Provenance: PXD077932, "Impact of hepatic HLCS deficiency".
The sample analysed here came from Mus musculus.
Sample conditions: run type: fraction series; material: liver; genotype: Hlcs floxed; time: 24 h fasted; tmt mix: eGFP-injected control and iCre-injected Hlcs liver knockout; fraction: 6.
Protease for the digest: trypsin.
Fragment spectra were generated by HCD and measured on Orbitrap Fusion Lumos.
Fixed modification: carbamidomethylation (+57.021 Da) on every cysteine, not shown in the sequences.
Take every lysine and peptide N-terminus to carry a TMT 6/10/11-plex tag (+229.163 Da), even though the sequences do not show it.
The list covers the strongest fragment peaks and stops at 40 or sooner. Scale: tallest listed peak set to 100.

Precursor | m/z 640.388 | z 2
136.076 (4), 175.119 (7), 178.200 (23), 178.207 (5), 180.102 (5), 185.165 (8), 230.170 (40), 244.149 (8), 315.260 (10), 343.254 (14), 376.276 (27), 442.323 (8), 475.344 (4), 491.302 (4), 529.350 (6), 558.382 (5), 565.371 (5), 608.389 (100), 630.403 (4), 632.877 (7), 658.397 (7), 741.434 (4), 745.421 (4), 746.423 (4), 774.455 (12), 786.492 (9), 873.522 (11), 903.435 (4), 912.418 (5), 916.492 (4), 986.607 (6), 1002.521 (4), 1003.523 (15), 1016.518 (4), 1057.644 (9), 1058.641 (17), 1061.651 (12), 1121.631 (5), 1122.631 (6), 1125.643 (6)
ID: LVSEM[+15.9949]VK
Reliability: confident, 99%
Also possible: none
PTMs: oxidation on M5
Formula: C51[13C]8H104N10[15N]2O16S
Monoisotopic mass: 1278.7623 Da
Explained intensity: 57%
Bond coverage: 6 of 6
Protein match: Serine/threonine-protein phosphatase 4 regulatory subunit 1 (Ppp4r1, Q8K2V1)
Location: 805-811
Precursor neutral mass: 1278.761 Da
Order not fixed by the main ion series: none
Fragment matches:
136.076 4 ?
175.119 7 ?
178.200 23 ?
178.207 5 ?
180.102 5 ?
185.165 8 ?
230.170 40 whole tag
244.149 8 ?
315.260 10 a_1
343.254 14 b_1
376.276 27 y_1
442.323 8 b_2
475.344 4 y_2
491.302 4 ?
529.350 6 b_3
558.382 5 y_3-CH4SO
565.371 5 ?
608.389 100 parent-CH4SO^2
630.403 4 a_4
632.877 7 ?
658.397 7 b_4
741.434 4 b_5-CH4SO
745.421 4 ?
746.423 4 ?
774.455 12 y_5-CH4SO
786.492 9 ?
873.522 11 y_6-CH4SO
903.435 4 ?
912.418 5 ?
916.492 4 ?
986.607 6 ?
1002.521 4 ?
1003.523 15 ?
1016.518 4 ?
1057.644 9 ?
1058.641 17 ?
1061.651 12 ?
1121.631 5 ?
1122.631 6 ?
1125.643 6 ?